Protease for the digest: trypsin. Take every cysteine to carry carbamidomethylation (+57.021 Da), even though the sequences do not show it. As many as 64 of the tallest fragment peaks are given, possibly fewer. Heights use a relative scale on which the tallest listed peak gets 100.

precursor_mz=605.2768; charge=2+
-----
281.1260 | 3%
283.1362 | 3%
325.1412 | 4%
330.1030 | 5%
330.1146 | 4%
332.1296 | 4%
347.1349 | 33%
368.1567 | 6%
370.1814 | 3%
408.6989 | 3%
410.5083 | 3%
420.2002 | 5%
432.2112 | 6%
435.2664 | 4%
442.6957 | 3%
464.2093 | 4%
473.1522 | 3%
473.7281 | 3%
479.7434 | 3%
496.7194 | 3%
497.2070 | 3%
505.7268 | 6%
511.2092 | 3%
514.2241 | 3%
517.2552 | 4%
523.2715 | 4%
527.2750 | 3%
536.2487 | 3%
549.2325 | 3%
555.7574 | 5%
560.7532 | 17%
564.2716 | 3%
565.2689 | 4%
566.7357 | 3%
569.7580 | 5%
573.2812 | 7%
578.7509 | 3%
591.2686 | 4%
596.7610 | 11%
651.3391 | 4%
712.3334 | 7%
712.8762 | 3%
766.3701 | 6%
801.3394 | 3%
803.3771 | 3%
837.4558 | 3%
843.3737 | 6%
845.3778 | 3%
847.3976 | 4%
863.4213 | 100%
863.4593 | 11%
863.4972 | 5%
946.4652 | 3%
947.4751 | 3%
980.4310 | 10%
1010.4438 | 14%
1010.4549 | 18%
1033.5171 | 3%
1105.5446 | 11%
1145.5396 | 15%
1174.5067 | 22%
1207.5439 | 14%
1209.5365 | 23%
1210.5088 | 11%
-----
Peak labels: y3 = 435.2664 | y5 = 651.3391 | y6 = 766.3701 | y7 = 863.4213 | y7++ = 432.2112 | y8 = 1010.4549 | y8++ = 505.7268 | y9++ = 569.7580 | b3 = 347.1349 | y8-CH4SO++ = 473.7281 | y8-H2O++ = 496.7194 | y9-H2O++ = 560.7532 | b3-CH4SO = 283.1362 | b3-NH3 = 330.1146 | prec-CH4SO++ = 573.2812 | prec-NH3++ = 596.7610
Shortlist:
1. AQM[Oxidation]PDSEFIR (99%)
Modified residues: oxidation on M3; Monoisotopic mass: 1208.5496 Da; Bonds covered: 6 of 9